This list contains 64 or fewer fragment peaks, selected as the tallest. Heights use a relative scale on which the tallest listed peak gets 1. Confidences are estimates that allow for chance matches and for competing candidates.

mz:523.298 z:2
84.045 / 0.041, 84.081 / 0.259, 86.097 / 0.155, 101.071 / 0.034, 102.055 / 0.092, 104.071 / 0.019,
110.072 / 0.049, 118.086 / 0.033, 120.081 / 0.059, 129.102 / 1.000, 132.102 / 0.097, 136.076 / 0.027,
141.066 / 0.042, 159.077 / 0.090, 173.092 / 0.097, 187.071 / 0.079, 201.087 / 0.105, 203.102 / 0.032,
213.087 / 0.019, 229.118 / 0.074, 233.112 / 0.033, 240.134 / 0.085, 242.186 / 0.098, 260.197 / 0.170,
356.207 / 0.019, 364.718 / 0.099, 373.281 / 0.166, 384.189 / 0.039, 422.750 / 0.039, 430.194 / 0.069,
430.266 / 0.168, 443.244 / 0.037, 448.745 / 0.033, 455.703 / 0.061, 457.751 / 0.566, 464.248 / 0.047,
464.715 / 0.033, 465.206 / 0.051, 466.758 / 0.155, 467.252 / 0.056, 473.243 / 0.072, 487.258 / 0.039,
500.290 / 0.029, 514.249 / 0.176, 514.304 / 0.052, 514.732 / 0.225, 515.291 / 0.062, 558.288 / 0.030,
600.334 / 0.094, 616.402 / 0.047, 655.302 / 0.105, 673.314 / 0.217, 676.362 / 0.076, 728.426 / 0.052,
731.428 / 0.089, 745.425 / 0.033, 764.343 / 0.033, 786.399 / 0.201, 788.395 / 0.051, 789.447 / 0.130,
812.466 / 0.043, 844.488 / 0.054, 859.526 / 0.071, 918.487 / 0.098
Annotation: b8++ = 457.751; Imm-K-NH3 = 84.081; b6 = 673.314; b7 = 786.399; y2 = 260.197; y7++ = 430.266; y3 = 373.281; Imm-L/I = 86.097; b6-H2O = 655.302; y2-H2O = 242.186; y1 = 132.102; Imm-E = 102.055; a2 = 159.077; y6 = 731.428; b2 = 187.071; y7 = 859.526; b4 = 430.194; y5 = 616.402; Imm-E-H2O = 84.045; b8-H2O++ = 448.745; b5 = 558.288
Leading candidate: GEKDKDLKL, 99%
Chemical formula: C45H80N12O16
Theoretical neutral mass: 1044.5815 Da
Share of listed intensity explained: 44%
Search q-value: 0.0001
Organism: Homo sapiens
Observed mass: 1044.581 Da
Order not shown by the fragments: G1-E2

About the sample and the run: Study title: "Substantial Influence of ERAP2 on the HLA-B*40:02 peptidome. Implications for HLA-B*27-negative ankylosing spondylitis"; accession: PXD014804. The sample derives from Homo sapiens. Recorded for this sample: strain: HMy2.C1R transfected with HLA-B*40:02; material: B lymphoblastoid cells; extract: HLA class I-bound peptides (W6/32 immunoaffinity, acid elution). The spectra come from peptides that were not subjected to protease digestion. MS/MS on Q Exactive, fragmentation by HCD.